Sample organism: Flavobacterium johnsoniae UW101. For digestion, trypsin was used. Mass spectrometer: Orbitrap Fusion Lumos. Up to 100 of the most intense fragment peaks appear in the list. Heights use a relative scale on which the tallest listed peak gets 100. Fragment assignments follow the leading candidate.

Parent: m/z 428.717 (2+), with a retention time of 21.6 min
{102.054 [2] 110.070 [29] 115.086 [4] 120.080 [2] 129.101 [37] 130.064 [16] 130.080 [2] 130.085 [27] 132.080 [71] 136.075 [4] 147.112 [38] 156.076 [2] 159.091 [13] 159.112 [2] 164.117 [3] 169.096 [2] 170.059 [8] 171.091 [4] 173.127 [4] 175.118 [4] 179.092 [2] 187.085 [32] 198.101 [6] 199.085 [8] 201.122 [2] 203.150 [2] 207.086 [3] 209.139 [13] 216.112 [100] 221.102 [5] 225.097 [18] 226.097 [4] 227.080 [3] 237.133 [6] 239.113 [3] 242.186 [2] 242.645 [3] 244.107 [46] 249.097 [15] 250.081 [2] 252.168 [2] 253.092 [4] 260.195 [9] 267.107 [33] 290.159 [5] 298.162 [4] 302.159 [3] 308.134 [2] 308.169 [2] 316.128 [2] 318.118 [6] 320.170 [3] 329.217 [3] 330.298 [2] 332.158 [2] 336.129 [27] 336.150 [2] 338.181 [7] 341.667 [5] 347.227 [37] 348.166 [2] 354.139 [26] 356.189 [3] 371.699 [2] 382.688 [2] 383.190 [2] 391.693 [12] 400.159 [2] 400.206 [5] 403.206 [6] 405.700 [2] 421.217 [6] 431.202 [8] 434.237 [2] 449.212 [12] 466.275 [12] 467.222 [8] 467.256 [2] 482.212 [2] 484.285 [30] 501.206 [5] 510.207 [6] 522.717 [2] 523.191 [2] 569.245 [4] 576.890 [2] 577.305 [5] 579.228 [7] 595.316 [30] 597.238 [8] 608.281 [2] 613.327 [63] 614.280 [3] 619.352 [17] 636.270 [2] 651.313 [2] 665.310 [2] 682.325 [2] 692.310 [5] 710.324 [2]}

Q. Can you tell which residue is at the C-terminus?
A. Lysine, symbol K.

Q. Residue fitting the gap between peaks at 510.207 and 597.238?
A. A gap of 87.031 fits serine (S), residue mass 87.032.

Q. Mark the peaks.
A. [(216.11, "a2"), (613.33, "y5"), (244.11, "b2"), (147.11, "y1"), (129.10, "y1-H2O"), (347.23, "y3"), (267.11, "int EH"), (595.32, "y5-H2O"), (484.29, "y4"), (110.07, "Imm-H"), (336.13, "int EHS-H2O"), (130.09, "y1-NH3"), (354.14, "int EHS"), (225.10, "int HS"), (249.10, "int EH-H2O"), (159.09, "Imm-W"), (466.28, "y4-H2O"), (391.69, "y6-NH3^2+"), (260.20, "y2"), (597.24, "b5"), (467.22, "int EHSL"), (338.18, "int HSL"), (579.23, "b5-H2O"), (510.21, "b4"), (400.21, "y6^2+"), (692.31, "b6-H2O"), (173.13, "int SL-CO"), (226.10, "b2-H2O"), (569.25, "a5"), (298.16, "y5-H2O^2+"), (320.17, "int HSL-H2O"), (329.22, "y3-H2O"), (207.09, "int HS-H2O"), (242.65, "y4^2+"), (239.11, "int EH-CO"), (482.21, "a4"), (710.32, "b6"), (682.33, "a6"), (242.19, "y2-H2O"), (467.26, "y4-NH3"), (201.12, "int SL"), (102.05, "Imm-E"), (316.13, "int WE")]

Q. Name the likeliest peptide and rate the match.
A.
1. GWEHSLK (prob. 99%)

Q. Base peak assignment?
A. You are looking at a2 at m/z 216.112, which corresponds to the first 2 residues (GW), charge 1+, minus CO.

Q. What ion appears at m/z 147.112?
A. mz=147.112; ion=y1; description=the last residue (K), charge 1+